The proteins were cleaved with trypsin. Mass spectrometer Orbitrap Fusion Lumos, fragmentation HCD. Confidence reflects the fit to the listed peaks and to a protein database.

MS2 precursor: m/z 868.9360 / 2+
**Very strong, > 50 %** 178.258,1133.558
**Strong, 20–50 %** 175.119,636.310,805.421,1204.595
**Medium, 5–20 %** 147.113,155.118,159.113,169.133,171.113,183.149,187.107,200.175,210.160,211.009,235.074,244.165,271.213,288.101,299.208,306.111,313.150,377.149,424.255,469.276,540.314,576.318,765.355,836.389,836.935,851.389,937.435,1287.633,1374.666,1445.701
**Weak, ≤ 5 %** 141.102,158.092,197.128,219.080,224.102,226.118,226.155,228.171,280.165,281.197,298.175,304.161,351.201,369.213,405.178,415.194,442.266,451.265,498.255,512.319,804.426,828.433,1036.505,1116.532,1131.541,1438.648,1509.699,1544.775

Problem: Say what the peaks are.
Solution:
y1 175.119
y2 304.161
y5 636.310
y6 765.355
y7 836.389
y8 937.435
y9 1036.505
y10 1133.558
y11 1204.595
y14 1509.699
b2 228.171
b3 299.208
y1-NH3 158.092
y3-NH3 415.194
y10-NH3 1116.532
y13-CH4SO 1374.666
y14-CH4SO 1445.701
y15-CH4SO 1544.775
b2-H2O 210.160
b3-H2O 281.197
b4-NH3 369.213
b5-CH4SO 469.276
b6-CH4SO 540.314
b13-H2O 1287.633
a2 200.175
a3 271.213
precursor-CH4SO²⁺ 836.935
internal PV-CO 169.133
internal VA 171.113
internal PV 197.128
internal M(ox)A 219.080
internal SM(ox) 235.074
internal PVT-H2O 280.165
internal ASM(ox)-H2O 288.101
internal PVT 298.175
internal ASM(ox) 306.111
internal ASM(ox)A 377.149
internal FQE 405.178
internal PVTAE 498.255

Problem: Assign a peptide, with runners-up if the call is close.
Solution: KVASM(ox)APVTAEGFQER
ID confidence: confident